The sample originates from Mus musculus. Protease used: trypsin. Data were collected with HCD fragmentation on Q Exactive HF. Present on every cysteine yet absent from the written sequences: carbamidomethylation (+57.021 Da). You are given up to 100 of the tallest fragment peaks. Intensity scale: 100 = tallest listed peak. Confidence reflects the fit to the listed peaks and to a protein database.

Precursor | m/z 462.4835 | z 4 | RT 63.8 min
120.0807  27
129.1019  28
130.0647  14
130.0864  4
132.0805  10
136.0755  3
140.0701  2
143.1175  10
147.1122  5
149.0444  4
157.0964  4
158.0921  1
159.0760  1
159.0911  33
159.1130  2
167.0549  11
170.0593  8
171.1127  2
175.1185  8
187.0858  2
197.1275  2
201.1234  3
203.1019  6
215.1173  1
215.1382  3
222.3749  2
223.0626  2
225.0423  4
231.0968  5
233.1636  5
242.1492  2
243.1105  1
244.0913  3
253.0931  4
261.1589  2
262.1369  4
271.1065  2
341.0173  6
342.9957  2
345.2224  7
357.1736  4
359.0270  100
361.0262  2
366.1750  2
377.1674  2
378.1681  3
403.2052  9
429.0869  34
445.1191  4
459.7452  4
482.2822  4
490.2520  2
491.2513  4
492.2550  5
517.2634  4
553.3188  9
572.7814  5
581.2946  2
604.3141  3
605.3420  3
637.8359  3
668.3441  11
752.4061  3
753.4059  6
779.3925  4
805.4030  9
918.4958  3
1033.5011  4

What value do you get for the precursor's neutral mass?
1845.905 Da, calculated as (m/z − 1.00728) × 4.

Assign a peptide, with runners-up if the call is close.
1) GVWTELQDIHDAHGLR (prob. 99%)

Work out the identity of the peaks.
a_2+ at 129.1019 | b_2+ at 157.0964 | y_1-NH3+ at 158.0921 | immonium W at 159.0911 | y_1+ at 175.1185 | y_3+ at 345.2224 | int. LQD at 357.1736 | int. DIH at 366.1750 | y_7++ at 403.2052 | y_8++ at 459.7452 | y_4+ at 482.2822 | y_9++ at 517.2634 | y_5+ at 553.3188 | y_10-NH3++ at 572.7814 | y_10++ at 581.2946 | y_11++ at 637.8359 | y_6+ at 668.3441 | y_7+ at 805.4030 | y_8+ at 918.4958 | y_9+ at 1033.5011

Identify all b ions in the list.
b2.